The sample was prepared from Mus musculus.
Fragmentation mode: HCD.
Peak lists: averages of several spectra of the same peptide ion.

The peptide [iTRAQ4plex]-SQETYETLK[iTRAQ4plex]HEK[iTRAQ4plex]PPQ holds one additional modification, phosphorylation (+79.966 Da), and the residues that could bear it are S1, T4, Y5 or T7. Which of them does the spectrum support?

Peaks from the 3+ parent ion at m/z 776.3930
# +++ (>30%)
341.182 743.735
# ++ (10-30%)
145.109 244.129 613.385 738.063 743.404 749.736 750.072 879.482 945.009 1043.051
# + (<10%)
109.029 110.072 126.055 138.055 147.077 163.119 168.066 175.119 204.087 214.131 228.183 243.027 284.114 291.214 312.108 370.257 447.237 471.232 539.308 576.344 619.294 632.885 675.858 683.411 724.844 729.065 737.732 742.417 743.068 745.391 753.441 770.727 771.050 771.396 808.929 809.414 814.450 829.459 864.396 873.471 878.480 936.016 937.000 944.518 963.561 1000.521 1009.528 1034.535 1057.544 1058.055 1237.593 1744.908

Position of the modification: S1. Written out: [iTRAQ4plex]-S[Phospho]QETYETLK[iTRAQ4plex]HEK[iTRAQ4plex]PPQ. With the modification on S1 there is a fit to b1 at 312.108 and y13^2 at 944.518; with it on T4 there is not. Putting the modification on S1 matches b1 at 312.108, y11^2 at 829.459 and y13^2 at 944.518; putting it on Y5 does not. What is seen for b1 at 312.108, y9^2 at 683.411 and y13^2 at 944.518 fits S1 and does not fit T7.

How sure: 99%
Marked peaks: prec-H3PO4^3 = 743.735; y3 = 341.182; y2 = 244.129; tag ion = 145.109; b12-H3PO4^2 = 945.009; y6 = 879.482; y4 = 613.385; y9^2 = 683.411; prec-NH3^3 = 770.727; b1 = 312.108; b9-H3PO4^2 = 675.858; y7^2 = 576.344; y13^2 = 944.518; int. K[iTRAQ4plex]HE = 539.308; y5 = 742.417; y11^2 = 829.459; prec-NH3^3+i = 771.050; b3-H3PO4 = 471.232; imm. H = 110.072; b9^2 = 724.844; y1 = 147.077; prec-NH3^3+2i = 771.396; a1 = 284.114; int. K[iTRAQ4plex]P = 370.257; y8^2 = 632.885